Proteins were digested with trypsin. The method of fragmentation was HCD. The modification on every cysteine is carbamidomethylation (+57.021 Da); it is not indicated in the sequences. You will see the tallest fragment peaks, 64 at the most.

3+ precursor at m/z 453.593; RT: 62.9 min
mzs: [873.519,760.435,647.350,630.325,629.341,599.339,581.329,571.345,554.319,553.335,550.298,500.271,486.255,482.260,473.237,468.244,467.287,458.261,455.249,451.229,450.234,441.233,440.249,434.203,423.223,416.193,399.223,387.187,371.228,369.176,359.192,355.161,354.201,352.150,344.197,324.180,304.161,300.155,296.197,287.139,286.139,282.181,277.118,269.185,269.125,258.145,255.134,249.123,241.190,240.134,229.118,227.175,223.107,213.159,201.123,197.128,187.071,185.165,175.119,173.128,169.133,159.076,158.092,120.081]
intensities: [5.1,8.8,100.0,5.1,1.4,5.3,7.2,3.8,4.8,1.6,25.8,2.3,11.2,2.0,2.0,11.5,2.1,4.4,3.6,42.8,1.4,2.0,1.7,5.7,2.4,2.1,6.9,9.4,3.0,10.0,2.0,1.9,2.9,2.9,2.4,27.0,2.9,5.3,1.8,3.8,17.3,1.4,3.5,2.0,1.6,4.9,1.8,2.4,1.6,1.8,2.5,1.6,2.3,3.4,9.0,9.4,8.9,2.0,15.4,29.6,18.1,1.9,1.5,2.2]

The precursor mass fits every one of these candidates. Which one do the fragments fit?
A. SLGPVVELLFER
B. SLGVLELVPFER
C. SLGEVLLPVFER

SLGEVLLPVFER, labeled C.

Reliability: very high, 99%
Peak labels: imm(F) (120.081) | y1-NH3 (158.092) | int. GE-CO (159.076) | int. PV-CO (169.133) | a2 (173.128) | y1 (175.119) | int. VL-CO (185.165) | int. GE (187.071) | int. PV (197.128) | b2 (201.123) | int. VL (213.159) | int. LL (227.175) | int. EV (229.118) | b3-H2O (240.134) | int. FE-CO (249.123) | b3 (258.145) | int. FE (277.118) | int. GEV (286.139) | int. LGE (300.155) | y2 (304.161) | y5²⁺ (324.180) | int. PVF (344.197) | a4 (359.192) | b4-H2O (369.176) | b4 (387.187) | int. LGEV (399.223) | y3-NH3 (434.203) | y3 (451.229) | a5 (458.261) | b5-H2O (468.244) | int. PVFE (473.237) | b5 (486.255) | y4 (550.298) | a6 (571.345) | b6-H2O (581.329) | b6 (599.339) | y5-H2O (629.341) | y5-NH3 (630.325) | y5 (647.350) | y6 (760.435) | y7 (873.519)